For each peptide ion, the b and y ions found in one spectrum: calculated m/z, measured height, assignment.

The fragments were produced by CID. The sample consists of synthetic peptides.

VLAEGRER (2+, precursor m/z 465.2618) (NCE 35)
[175.119,850] = y1
[213.160,527] = b2
[259.146,860] = y4²⁺
[284.197,64] = b3
[304.162,244] = y2
[313.685,160] = b6²⁺
[359.186,999] = y6²⁺
[378.206,350] = b7²⁺
[413.239,562] = b4
[415.728,826] = y7²⁺
[460.263,303] = y3
[470.261,53] = b5
[517.284,411] = y4
[626.362,121] = b6
[646.327,306] = y5
[717.364,588] = y6
[755.405,840] = b7
[830.448,87] = y7

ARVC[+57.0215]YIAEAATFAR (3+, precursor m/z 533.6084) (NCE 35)
[175.119,28] = y1
[197.116,3] = y3²⁺
[228.146,10] = b2
[244.126,6] = b4²⁺
[246.156,110] = y2
[283.158,13] = y5²⁺
[318.677,31] = y6²⁺
[325.658,36] = b5²⁺
[327.214,4] = b3
[382.200,333] = b6²⁺
[383.198,71] = y7²⁺
[393.224,410] = y3
[417.718,443] = b7²⁺
[418.717,140] = y8²⁺
[475.259,35] = y9²⁺
[482.239,643] = b8²⁺
[487.245,27] = b4
[494.272,579] = y4
[517.758,999] = b9²⁺
[553.277,505] = b10²⁺
[565.309,499] = y5
[603.800,912] = b11²⁺
[636.346,250] = y6
[650.308,139] = b5
[677.335,171] = b12²⁺
[686.340,28] = y12²⁺
[712.853,145] = b13²⁺
[763.392,273] = b6
[764.390,108] = y13²⁺
[765.389,135] = y7
[834.429,147] = b7
[836.426,147] = y8
[949.510,4] = y9
[963.472,86] = b8
[1034.509,16] = b9
[1105.546,6] = b10

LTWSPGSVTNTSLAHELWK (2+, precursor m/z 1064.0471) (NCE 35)
[333.192,87] = y2
[401.218,175] = b3
[446.276,94] = y3
[488.250,86] = b4
[575.319,157] = y4
[585.303,24] = b5
[599.814,20] = y10²⁺
[642.325,38] = b6
[699.872,35] = y12²⁺
[712.378,291] = y5
[729.357,29] = b7
[743.388,88] = y13²⁺
[771.899,61] = y14²⁺
[783.415,351] = y6
[828.425,86] = b8
[841.413,41] = b16²⁺
[863.942,999] = y16²⁺
[896.499,166] = y7
[929.473,104] = b9
[956.981,757] = y17²⁺
[983.531,362] = y8
[990.994,142] = b18²⁺
[1007.505,189] = y18²⁺
[1043.516,73] = b10
[1084.579,194] = y9
[1144.563,52] = b11
[1198.621,308] = y10
[1231.595,28] = b12
[1299.669,779] = y11
[1344.679,68] = b13
[1398.738,295] = y12
[1415.717,98] = b14
[1485.770,91] = y13
[1542.791,144] = y14
[1552.775,163] = b15
[1639.844,773] = y15
[1681.818,75] = b16
[1726.876,291] = y16
[1794.902,105] = b17
[1912.955,7] = y17
[1980.981,19] = b18

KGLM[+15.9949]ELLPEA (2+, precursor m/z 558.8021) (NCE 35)
[186.124,1] = b2
[219.098,11] = y2
[288.147,1] = b5²⁺
[299.208,2] = b3
[316.150,639] = y3
[344.689,2] = b6²⁺
[401.231,8] = b7²⁺
[429.234,58] = y4
[446.243,7] = b4
[449.757,41] = b8²⁺
[514.278,124] = b9²⁺
[542.318,5] = y5
[575.286,5] = b5
[671.361,5] = y6
[688.370,74] = b6
[801.454,999] = b7
[818.396,2] = y7
[898.507,13] = b8
[931.480,2] = y8
[988.502,1] = y9
[1027.549,9] = b9

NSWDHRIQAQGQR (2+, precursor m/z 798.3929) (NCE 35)
[303.178,1] = y2
[344.180,1] = y6²⁺
[360.199,7] = y3
[388.162,4] = b3
[455.220,1] = b7²⁺
[478.773,7] = y8²⁺
[488.258,6] = y4
[503.188,3] = b4
[519.249,2] = b8²⁺
[547.302,999] = y9²⁺
[554.768,3] = b9²⁺
[559.295,16] = y5
[604.816,11] = y10²⁺
[618.797,3] = b10²⁺
[640.247,5] = b5
[647.308,4] = b11²⁺
[687.353,24] = y6
[697.855,12] = y11²⁺
[711.337,12] = b12²⁺
[741.371,13] = y12²⁺
[800.437,13] = y7
[909.433,8] = b7
[956.538,3] = y8
[1037.491,10] = b8
[1093.597,2] = y9
[1108.528,6] = b9
[1208.624,2] = y10
[1236.587,7] = b10
[1293.608,3] = b11
[1394.704,1] = y11
[1421.667,19] = b12